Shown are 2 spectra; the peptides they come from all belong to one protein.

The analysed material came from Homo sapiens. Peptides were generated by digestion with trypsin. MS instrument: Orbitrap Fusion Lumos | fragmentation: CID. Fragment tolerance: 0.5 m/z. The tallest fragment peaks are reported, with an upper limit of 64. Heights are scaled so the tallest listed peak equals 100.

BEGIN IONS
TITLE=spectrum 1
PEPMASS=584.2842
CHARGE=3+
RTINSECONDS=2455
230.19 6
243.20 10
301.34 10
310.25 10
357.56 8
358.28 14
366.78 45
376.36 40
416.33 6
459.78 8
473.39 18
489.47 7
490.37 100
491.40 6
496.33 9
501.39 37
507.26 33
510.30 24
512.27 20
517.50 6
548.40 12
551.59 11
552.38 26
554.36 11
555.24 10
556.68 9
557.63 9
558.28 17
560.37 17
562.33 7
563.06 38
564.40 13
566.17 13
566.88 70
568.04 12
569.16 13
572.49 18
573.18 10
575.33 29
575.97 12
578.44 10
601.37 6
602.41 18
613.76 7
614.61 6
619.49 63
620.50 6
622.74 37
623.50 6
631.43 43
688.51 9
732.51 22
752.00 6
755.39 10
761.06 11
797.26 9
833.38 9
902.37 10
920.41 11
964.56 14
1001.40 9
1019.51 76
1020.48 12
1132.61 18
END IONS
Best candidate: TEEM(ox)PNDSVLENK(tmt)
Posterior probability: 99%
Marked peaks: 376.36 y1; 490.37 y2; 619.49 y3; 310.25 y3 2+; 732.51 y4; 366.78 y4 2+; 416.33 y5 2+; 459.78 y6 2+; 517.50 y7 2+; 761.06 y11 2+; 507.26 b4; 833.38 b7; 920.41 b8; 1019.51 b9; 510.30 b9 2+; 1132.61 b10; 566.88 b10 2+; 631.43 b11 2+; 688.51 b12 2+; 473.39 y2-NH3; 601.37 y3-H2O; 602.41 y3-NH3; 752.00 y11-H2O 2+; 902.37 b8-H2O; 501.39 b9-H2O 2+; 622.74 y9 2+ or b11-H2O 2+; 578.44 p-H2O 3+; 491.40 y2 M+1; 620.50 y3 M+1; 1020.48 b9 M+1

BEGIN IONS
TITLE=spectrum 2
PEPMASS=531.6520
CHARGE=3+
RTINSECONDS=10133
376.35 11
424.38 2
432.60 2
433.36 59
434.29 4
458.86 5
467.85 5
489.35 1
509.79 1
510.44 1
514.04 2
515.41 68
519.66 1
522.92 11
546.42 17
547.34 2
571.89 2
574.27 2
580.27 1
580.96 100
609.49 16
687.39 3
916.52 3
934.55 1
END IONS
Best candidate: (tmt)-AFQEAASLLGK(tmt)
Posterior probability: 99%
Marked peaks: 376.35 y1; 433.36 y2; 546.42 y3; 934.55 b7; 467.85 b7 2+; 580.96 b9 2+; 609.49 b10 2+; 687.39 b4-H2O; 916.52 b7-H2O; 458.86 b7-H2O 2+; 515.41 b8-H2O 2+; 434.29 y2 M+1; 547.34 y3 M+1

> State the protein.
Nuclear autoantigenic sperm protein (NASP, P49321).

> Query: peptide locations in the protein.
AFQEAASLLGK (65-75), TEEMPNDSVLENK (490-502).

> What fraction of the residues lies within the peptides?
The protein has 788 residues and they cover 24 of them (3%).